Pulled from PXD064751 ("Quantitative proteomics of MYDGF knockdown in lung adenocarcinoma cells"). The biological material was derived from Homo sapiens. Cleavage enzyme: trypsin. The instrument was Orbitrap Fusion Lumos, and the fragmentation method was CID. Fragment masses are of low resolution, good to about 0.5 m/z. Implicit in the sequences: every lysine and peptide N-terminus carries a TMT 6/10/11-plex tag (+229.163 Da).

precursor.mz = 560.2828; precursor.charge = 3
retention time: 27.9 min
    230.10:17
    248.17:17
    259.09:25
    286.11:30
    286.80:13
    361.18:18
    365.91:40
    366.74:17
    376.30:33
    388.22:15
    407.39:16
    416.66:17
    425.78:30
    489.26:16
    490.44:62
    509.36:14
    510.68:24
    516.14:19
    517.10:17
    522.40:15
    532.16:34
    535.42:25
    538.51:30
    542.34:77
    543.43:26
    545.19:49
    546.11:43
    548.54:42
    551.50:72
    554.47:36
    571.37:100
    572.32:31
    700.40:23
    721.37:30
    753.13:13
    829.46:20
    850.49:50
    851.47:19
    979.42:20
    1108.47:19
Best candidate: AAYWEEEPAEVR - 90%
Chemical formula: C73[13C]4H112N17[15N]O24
Mass error: +3.8 ppm
Intensity explained: 39%
Measured neutral mass: 1677.827 Da
Order not fixed by the main ion series: A1-Y3, P8-V11
Assigned peaks: 571.37 (y5), 286.11 (y5++), 700.40 (y6 +E), 829.46 (y7 +E), 535.42 (b3 +AAY), 721.37 (b4 +W), 850.49 (b5 +E), 979.42 (b6 +E), 490.44 (b6++), 1108.47 (b7 +E), 753.13 (b11++), 554.47 (p-H2O+++), 572.32 (y5 13C), 851.47 (b5 13C)